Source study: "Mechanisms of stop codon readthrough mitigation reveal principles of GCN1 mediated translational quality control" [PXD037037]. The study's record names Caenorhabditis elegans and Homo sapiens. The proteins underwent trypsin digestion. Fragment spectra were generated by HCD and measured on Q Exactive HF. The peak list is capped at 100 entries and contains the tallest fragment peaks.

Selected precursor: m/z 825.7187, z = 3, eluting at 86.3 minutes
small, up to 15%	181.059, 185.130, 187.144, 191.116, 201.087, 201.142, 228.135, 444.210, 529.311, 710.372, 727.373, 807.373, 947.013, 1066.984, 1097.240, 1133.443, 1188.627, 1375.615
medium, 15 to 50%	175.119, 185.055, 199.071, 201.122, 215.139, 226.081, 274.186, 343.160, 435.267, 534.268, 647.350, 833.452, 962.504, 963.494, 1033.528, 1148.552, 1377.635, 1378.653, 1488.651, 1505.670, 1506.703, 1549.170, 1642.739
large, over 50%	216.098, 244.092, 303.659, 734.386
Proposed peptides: {"NEVTLEFHQNDDAEVSLMEVR": "99%"}
PTMs: none | Elemental formula: C104H163N29O39S | Calculated mass: 2474.1384 Da | Precursor mass error: -1.7 ppm | Share of listed intensity explained: 64% | Backbone bonds with an ion: 15 of 20 | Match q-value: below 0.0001 | Organism: Homo sapiens | Precursor neutral mass: 2474.134 Da
Annotated peaks:
| m/z | ion |
|---|---|
| 175.119 | y1 |
| 187.144 | int TL-28 |
| 201.087 | int AE |
| 201.122 | int VT |
| 215.139 | int TL |
| 216.098 | a2 |
| 226.081 | b2-18 |
| 244.092 | b2 |
| 274.186 | y2 |
| 343.160 | b3 |
| 444.210 | b4 |
| 534.268 | y4 |
| 647.350 | y5 |
| 734.386 | y6 |
| 833.452 | y7 |
| 962.504 | y8 |
| 1033.528 | y9 |
| 1066.984 | y18(2+) |
| 1148.552 | y10 |
| 1377.635 | y12 |
| 1488.651 | y13-17 |
| 1505.670 | y13 |
| 1642.739 | y14 |